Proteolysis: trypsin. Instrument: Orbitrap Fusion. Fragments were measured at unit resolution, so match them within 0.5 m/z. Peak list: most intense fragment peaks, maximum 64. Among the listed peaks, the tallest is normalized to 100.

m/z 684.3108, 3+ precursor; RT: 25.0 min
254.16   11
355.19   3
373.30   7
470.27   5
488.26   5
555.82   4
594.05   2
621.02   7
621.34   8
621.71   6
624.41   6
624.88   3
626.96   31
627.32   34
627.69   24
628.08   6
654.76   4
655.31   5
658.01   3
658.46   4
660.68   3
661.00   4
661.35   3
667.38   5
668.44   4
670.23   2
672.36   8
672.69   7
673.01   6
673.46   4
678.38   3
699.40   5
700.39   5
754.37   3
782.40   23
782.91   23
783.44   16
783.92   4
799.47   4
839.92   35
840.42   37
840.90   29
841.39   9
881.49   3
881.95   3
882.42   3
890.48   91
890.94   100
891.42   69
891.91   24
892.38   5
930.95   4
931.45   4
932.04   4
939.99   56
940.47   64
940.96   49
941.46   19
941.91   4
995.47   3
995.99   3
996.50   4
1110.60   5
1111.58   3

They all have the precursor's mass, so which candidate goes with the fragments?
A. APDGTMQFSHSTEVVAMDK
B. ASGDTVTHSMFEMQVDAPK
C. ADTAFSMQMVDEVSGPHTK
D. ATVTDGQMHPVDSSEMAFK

Answer: D
The counts of b and y ions that match are 2 for A, 0 for B, 1 for C and 15 for D.

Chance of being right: 99%
Assigned peaks: 254.16 = b3-H2O, 355.19 = b4-H2O, 373.30 = b4, 470.27 = b5-H2O, 488.26 = b5, 555.82 = y10++, 624.41 = y11++, 626.96 = b12++, 782.40 = y14++ or y7-NH3, 799.47 = y7, 839.92 = y15++, 890.48 = y16++, 939.99 = y17++, 1110.60 = y10, 1111.58 = y10 13C